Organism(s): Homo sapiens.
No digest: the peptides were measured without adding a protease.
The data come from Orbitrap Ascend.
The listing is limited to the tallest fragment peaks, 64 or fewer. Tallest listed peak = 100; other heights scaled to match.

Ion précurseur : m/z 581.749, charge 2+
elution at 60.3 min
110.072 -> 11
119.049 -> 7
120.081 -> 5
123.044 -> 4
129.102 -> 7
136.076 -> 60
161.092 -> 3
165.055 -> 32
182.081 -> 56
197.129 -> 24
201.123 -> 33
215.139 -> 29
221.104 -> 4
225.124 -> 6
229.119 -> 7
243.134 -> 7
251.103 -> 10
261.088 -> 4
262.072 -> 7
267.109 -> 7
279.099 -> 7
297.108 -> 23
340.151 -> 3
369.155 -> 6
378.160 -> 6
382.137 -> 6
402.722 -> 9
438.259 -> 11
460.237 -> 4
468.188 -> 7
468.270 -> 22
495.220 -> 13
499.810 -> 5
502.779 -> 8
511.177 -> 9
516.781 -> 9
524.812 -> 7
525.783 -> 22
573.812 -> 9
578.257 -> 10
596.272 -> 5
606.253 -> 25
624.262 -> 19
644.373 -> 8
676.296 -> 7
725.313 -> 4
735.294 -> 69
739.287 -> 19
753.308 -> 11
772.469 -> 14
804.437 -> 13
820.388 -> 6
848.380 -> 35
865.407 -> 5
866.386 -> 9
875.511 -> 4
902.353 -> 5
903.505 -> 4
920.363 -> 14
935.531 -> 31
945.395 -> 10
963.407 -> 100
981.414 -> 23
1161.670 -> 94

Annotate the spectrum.
182.081 = y1; 297.108 = y2; 676.296 = y5; 920.363 = y7; 243.134 = b2; 624.262 = b5; 753.308 = b6; 866.386 = b7; 981.414 = b8; 279.099 = y2-18; 902.353 = y7-18; 225.124 = b2-18; 340.151 = b3-18; 606.253 = b5-18; 735.294 = b6-18; 848.380 = b7-18; 963.407 = b8-18; 215.139 = a2; 596.272 = a5; 725.313 = a6; 201.123 = LD-28 internal; 229.119 = LD internal; 267.109 = EH internal; 382.137 = DEH internal; 495.220 = LDEH internal; 511.177 = DEHE internal; 110.072 = Imm-H; 136.076 = Imm-Y

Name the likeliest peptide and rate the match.
ELDEHELDY
How sure: very high
Alternative assignments: none

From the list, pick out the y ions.
y1, y2, y5 and y7.

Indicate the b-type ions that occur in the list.
b2, b5, b6, b7 and b8.

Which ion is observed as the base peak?
m/z 963.407 represents b8-18, namely the first 8 residues (ELDEHELD), charge 1+ after loss of water.

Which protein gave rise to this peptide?
Zinc finger CCCH domain-containing protein 18 (ZC3H18, Q86VM9), residues 122 to 130.